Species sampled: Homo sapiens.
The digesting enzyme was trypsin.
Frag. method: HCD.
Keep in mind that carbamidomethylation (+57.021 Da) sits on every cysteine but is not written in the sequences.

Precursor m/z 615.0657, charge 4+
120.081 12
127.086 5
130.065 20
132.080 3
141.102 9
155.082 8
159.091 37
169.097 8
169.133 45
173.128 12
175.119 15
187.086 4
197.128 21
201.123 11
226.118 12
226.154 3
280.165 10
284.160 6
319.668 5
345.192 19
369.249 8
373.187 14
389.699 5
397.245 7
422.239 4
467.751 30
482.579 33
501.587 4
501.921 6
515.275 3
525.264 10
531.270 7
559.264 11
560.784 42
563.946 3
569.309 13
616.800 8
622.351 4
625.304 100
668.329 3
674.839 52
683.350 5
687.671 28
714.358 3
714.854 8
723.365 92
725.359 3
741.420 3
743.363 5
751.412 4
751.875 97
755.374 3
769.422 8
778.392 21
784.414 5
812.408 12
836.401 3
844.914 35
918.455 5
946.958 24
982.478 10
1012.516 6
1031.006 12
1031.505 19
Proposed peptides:
  LSPVPAGFWGPVEADRPPANSHR | 99%
Mods: none
Calculated mass: 2456.2349 Da
Mass error: -0.5 ppm
Share of listed intensity explained: 89%
Bonds covered: 15 of 22
Source protein: Zinc finger protein 843 (ZNF843, Q8N446)
Residues: 118-140
Organism: Homo sapiens
Observed mass: 2456.234 Da
Ion assignments:
120.081 12 immonium F
127.086 5 internal GP-CO
130.065 20 ?
132.080 3 ?
141.102 9 internal PA-CO
155.082 8 internal GP
159.091 37 immonium W
169.097 8 internal PA
169.133 45 internal PV-CO
173.128 12 a2
175.119 15 y1
187.086 4 ?
197.128 21 internal PV
201.123 11 b2
226.118 12 internal PAG
226.154 3 ?
280.165 10 b3-H2O
284.160 6 internal SPV
319.668 5 ?
345.192 19 ?
369.249 8 a4
373.187 14 internal PAGF
389.699 5 y7++
397.245 7 b4
422.239 4 internal PVPAG
467.751 30 y8++
482.579 33 y13+++
501.587 4 y14+++
501.921 6 y14+++ isotope
515.275 3 ?
525.264 10 y9++
531.270 7 ?
559.264 11 internal PAGFW
560.784 42 y10++
563.946 3 ?
569.309 13 internal PVPAGF
616.800 8 ?
622.351 4 b7
625.304 100 y11++
668.329 3 ?
674.839 52 y12++
683.350 5 ?
687.671 28 y19+++
714.358 3 y13-H2O++
714.854 8 y13-NH3++
723.365 92 y13++
725.359 3 ?
741.420 3 ?
743.363 5 y14-NH3++
751.412 4 b8-H2O
751.875 97 y14++
755.374 3 ?
769.422 8 b8
778.392 21 y7
784.414 5 ?
812.408 12 ?
836.401 3 y15-NH3++
844.914 35 y15++
918.455 5 y16++
946.958 24 y17++
982.478 10 y18++
1012.516 6 b10
1031.006 12 y19++
1031.505 19 y9-H2O